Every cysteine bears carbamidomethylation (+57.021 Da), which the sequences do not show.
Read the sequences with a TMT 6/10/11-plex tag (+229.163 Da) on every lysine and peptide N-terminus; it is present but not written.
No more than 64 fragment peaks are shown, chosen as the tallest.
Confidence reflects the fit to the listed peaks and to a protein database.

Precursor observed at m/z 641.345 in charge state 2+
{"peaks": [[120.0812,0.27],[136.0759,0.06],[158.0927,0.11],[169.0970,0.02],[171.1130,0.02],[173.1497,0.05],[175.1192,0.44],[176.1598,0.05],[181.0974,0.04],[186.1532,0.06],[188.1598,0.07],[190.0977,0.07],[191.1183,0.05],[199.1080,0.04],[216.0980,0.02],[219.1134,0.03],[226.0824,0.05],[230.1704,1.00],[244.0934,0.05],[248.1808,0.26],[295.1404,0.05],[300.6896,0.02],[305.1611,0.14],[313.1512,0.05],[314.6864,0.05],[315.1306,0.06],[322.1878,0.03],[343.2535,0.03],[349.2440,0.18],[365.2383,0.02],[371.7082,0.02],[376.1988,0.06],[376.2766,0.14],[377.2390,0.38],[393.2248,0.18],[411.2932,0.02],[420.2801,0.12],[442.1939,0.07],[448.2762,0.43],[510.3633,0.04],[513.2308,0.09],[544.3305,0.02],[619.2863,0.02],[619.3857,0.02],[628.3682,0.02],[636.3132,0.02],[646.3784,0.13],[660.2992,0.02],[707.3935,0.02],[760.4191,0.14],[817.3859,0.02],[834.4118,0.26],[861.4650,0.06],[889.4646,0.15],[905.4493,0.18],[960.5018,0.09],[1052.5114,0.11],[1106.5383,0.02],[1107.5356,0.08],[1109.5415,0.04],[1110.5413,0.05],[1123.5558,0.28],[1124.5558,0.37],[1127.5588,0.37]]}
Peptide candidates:
1. FAPTNEAFR | very high, 99%
Formula: C56[13C]4H89N14[15N]O16 | Bond coverage: 7 of 8 | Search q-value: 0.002 | Protein: Transforming growth factor-beta-induced protein ig-h3 (TGFBI, Q15582) | Organism: Homo sapiens | Observed mass: 1280.675 Da | Specificity: one end was not made by the enzyme
Marked peaks:
- 120.0812: Imm-F
- 158.0927: y1-NH3
- 169.0970: int(AP)
- 171.1130: int(PT-CO)
- 175.1192: y1
- 181.0974: int(PT-H2O)
- 191.1183: int(AF-CO)
- 199.1080: int(PT)
- 216.0980: int(TN)
- 219.1134: int(AF)
- 226.0824: int(NE-H2O)
- 230.1704: intact tag
- 244.0934: int(NE)
- 295.1404: int(PTN-H2O)
- 305.1611: y2-NH3
- 313.1512: int(PTN)
- 315.1306: int(NEA)
- 322.1878: y2
- 349.2440: a1
- 376.1988: y3-NH3
- 377.2390: b1
- 393.2248: y3
- 420.2801: a2
- 442.1939: int(PTNE)
- 448.2762: b2
- 513.2308: int(PTNEA)
- 619.2863: y5-NH3
- 628.3682: b4-H2O
- 636.3132: y5
- 646.3784: b4
- 660.2992: int(PTNEAF)
- 760.4191: b5
- 817.3859: y7-NH3
- 834.4118: y7
- 861.4650: a6
- 889.4646: b6
- 905.4493: y8
- 960.5018: b7

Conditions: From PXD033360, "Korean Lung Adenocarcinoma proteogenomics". Origin (species): Homo sapiens. Recorded for this sample: material: lung tissue; clinical group: never-smoker lung adenocarcinoma without EGFR or ALK alteration; extract: tryptic peptides, high-pH reversed-phase fraction, global proteome; fraction: 24. Protein digestion was performed with trypsin. Spectra from Q Exactive, fragmentation method HCD.